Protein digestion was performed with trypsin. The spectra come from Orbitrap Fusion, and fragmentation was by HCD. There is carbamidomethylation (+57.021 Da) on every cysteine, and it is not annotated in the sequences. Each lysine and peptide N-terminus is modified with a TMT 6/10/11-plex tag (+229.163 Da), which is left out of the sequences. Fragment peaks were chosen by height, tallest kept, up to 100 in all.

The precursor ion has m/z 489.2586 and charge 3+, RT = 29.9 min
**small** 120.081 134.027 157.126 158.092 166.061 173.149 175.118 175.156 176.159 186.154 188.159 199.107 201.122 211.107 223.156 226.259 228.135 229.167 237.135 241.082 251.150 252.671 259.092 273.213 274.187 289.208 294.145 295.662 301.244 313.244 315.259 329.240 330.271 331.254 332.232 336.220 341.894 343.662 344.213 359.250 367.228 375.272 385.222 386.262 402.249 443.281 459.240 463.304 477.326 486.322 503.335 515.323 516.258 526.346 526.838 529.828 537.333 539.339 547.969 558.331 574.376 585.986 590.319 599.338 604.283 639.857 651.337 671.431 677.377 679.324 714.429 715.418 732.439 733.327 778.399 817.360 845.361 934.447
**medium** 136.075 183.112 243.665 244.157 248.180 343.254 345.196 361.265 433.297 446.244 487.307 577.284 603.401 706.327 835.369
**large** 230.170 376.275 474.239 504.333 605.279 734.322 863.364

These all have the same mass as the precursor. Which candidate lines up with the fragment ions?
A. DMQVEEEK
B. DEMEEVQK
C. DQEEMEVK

Choice B (DEMEEVQK).

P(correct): 0.99
Assignments: 228.135 is int(VQ), 230.170 is tag ion, 241.082 is int(EE-H2O), 244.157 is y2-NH3^2, 252.671 is y2^2, 259.092 is int(EE), 345.196 is b1, 359.250 is y1-NH3, 376.275 is y1, 446.244 is a2, 474.239 is b2, 486.322 is y2-H2O, 487.307 is y2-NH3, 504.333 is y2, 577.284 is a3, 603.401 is y3, 605.279 is b3, 706.327 is a4, 714.429 is y4-H2O, 715.418 is y4-NH3, 732.439 is y4, 734.322 is b4, 835.369 is a5, 845.361 is b5-H2O, 863.364 is b5